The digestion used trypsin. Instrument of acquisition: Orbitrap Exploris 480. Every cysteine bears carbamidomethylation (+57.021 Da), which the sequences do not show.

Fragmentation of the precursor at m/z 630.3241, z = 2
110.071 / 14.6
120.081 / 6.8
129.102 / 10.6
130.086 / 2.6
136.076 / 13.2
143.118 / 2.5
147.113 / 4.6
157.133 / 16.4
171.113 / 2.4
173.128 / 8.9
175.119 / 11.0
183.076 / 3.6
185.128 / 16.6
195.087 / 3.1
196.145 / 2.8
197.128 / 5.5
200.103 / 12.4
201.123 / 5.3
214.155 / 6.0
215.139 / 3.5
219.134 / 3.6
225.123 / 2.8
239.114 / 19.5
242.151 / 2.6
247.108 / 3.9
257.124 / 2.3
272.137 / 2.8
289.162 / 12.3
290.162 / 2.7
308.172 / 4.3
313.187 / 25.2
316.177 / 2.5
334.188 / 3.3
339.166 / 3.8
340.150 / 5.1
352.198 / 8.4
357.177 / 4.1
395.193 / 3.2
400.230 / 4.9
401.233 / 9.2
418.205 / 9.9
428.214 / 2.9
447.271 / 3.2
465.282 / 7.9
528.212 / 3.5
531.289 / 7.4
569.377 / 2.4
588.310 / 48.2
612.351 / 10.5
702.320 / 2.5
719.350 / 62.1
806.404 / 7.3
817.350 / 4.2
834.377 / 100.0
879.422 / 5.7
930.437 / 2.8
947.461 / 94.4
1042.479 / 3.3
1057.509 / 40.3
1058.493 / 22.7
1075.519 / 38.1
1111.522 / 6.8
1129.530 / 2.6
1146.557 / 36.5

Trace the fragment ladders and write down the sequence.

The precursor's neutral mass is 1258.634 Da, given m/z 630.3241 and charge 2+.

y series, read from the C-terminus, starting from water plus a proton (19.018):
y1 175.119: +156.101 = R
y2 289.162: +114.043 = N
y3 418.205: +129.043 = E
y4 531.289: +113.084 = L/I
y5 588.310: +57.021 = G
y6 719.350: +131.040 = M
y7 834.377: +115.027 = D
y8 947.461: +113.084 = L/I
y9 1075.519: +128.058 = Q
y10 1146.557: +71.038 = A
From the last y ion to the whole peptide (MH+): 113.08 = L/I

b ladder as read from the N-terminus, with a proton (1.007) as the base:
b2 185.128: +184.121 = a gap consistent with A + L/I
b3 313.187: +128.059 = Q

With a calculated mass of 1258.634 Da, IAQLDMGLENR is the matched peptide. The ladders do not distinguish L from I.

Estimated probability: 99%
Fragment ions:
m/z 143.118: internal GL-CO
m/z 157.133: a2
m/z 171.113: internal GL
m/z 175.119: y1
m/z 185.128: b2
m/z 200.103: internal AQ
m/z 214.155: internal QL-CO
m/z 242.151: internal QL
m/z 272.137: y2-NH3
m/z 289.162: y2
m/z 313.187: b3
m/z 357.177: internal QLD
m/z 418.205: y3
m/z 428.214: internal AQLD
m/z 531.289: y4
m/z 588.310: y5
m/z 702.320: y6-NH3
m/z 719.350: y6
m/z 817.350: y7-NH3
m/z 834.377: y7
m/z 930.437: y8-NH3
m/z 947.461: y8
m/z 1057.509: y9-H2O
m/z 1058.493: y9-NH3
m/z 1075.519: y9
m/z 1129.530: y10-NH3
m/z 1146.557: y10